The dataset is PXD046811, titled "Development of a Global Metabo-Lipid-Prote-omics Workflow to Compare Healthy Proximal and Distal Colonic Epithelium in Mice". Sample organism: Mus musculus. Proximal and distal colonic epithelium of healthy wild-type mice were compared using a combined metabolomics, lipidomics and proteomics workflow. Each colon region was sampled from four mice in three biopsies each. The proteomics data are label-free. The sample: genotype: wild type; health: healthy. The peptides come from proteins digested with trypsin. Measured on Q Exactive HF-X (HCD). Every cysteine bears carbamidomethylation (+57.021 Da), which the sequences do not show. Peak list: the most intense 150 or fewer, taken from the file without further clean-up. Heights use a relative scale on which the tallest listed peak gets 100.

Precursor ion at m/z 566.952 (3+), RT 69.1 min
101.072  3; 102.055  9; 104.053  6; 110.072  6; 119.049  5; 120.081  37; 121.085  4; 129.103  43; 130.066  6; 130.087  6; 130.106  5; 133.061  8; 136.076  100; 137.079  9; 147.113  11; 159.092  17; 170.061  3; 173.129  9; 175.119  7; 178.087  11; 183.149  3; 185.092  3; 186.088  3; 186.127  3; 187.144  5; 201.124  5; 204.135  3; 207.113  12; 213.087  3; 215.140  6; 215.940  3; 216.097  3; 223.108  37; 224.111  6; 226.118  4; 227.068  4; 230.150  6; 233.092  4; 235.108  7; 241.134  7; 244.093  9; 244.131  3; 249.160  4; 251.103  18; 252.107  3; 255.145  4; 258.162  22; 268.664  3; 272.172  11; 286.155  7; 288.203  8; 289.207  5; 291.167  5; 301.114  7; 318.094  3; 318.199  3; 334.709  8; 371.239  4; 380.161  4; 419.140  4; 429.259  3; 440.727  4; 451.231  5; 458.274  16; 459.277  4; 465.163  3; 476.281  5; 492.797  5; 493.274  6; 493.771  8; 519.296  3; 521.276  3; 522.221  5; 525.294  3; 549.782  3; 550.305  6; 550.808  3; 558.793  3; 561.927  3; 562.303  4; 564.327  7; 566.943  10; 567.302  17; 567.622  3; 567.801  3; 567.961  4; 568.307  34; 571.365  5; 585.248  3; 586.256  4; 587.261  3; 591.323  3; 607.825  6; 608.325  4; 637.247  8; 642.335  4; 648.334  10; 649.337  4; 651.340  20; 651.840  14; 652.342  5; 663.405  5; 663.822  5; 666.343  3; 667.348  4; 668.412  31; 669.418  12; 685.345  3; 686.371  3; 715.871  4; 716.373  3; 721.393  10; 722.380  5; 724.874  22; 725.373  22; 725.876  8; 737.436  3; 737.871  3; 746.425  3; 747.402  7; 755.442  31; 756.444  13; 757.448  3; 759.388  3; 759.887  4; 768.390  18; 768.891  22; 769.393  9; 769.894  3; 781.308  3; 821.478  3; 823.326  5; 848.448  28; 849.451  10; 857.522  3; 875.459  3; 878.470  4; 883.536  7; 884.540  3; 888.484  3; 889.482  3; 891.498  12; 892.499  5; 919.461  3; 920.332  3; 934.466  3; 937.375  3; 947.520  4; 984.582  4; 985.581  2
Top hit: YSFSDDTKSPLSVPR [secure]
Modifications: none; Bond coverage: 13 of 14; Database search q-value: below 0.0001; Protein's organism: Mus musculus; Measured neutral mass: 1697.834 Da
What each peak is: 120.08: immonium F, 121.09: immonium F isotope, 136.08: immonium Y, 137.08: immonium Y isotope, 173.13: int(LS-CO), 175.12: y1, 185.09: int(SP), 186.13: y3++, 201.12: int(LS), 207.11: int(SF-CO), 223.11: a2, 224.11: a2 isotope, 230.15: int(TK), 233.09: b2-H2O, 235.11: int(SF), 251.10: b2, 252.11: b2 isotope, 255.15: y2-NH3, 272.17: y2, 318.09: int(SDD), 334.71: y6++, 371.24: y3, 380.16: b3-H2O, 419.14: int(SDDT), 458.27: y4, 459.28: y4 isotope, 465.16: int(FSDD), 492.80: y9++, 550.31: y10++, 550.81: y10++ isotope, 607.83: y11++, 608.33: y11++ isotope, 642.34: y12-H2O++, 651.34: y12++, 651.84: y12++ isotope, 652.34: y12++ 2nd isotope, 668.41: y6, 669.42: y6 isotope, 715.87: y13-H2O++, 716.37: y13-H2O++ isotope, 724.87: y13++, 725.37: y13++ isotope, 725.88: y13++ 2nd isotope, 737.44: y7-H2O, 755.44: y7, 756.44: y7 isotope, 757.45: y7 2nd isotope, 759.39: y14-H2O++, 759.89: y14-H2O++ isotope, 768.39: y14++, 768.89: y14++ isotope, 769.39: y14++ 2nd isotope, 769.89: y14++ 3rd isotope, 883.54: y8, 884.54: y8 isotope, 984.58: y9, 985.58: y9 isotope
Probable second peptide in the scan: DQGLSIMVSGK (2+, m/z 567.79): 147.11: y1, 204.14: y2, 244.09: b2, 291.17: y3, 301.11: b3, 521.28: y5, 721.39: y7, 891.50: y9